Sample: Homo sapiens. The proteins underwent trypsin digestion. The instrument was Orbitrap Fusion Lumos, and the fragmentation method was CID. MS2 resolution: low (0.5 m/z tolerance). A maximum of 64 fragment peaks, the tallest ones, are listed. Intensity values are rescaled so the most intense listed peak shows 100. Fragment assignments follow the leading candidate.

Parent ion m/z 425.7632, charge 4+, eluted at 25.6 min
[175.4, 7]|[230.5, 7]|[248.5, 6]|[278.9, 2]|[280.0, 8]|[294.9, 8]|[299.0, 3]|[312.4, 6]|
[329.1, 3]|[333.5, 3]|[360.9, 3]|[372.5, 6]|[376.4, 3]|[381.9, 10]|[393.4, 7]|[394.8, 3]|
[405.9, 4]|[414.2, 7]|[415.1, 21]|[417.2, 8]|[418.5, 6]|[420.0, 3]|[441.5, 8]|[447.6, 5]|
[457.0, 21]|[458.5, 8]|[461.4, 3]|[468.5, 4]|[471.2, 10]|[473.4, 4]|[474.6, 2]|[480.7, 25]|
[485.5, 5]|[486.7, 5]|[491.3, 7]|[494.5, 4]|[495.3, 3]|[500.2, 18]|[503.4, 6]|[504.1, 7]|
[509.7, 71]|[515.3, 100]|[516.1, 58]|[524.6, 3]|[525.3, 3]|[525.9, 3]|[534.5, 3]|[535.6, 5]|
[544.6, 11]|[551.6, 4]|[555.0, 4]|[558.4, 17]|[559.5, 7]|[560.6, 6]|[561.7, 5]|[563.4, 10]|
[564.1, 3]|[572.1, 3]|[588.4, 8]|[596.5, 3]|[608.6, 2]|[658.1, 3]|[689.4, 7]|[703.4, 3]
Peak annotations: b10+++ = 509.7; b9+++ = 480.7; b8+++ = 457.0; y7-H2O++ or y7-NH3++ = 500.2; y5+ = 558.4; y8++ = 544.6; b6+++ = 381.9; y6++ = 458.5; y5+ 13C = 559.5; b2+ = 485.5
Top candidate: (tmt)-RVQATK(tmt)PQASR
How sure: 0.95
PTMs: a TMT 6/10/11-plex tag on the N-terminus and a TMT 6/10/11-plex tag on K6
Molecular formula: C67[13C]8H132N22[15N]2O20
Calculated mass: 1699.0259 Da
Precursor error: -1.3 ppm
Intensity explained: 31%
Cleavages seen: 7 of 10
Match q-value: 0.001
Protein match: pre-rRNA 2'-O-ribose RNA methyltransferase FTSJ3 (FTSJ3, Q8IY81)
Order taken from the database: R1-V2, A4-T5, P7-Q8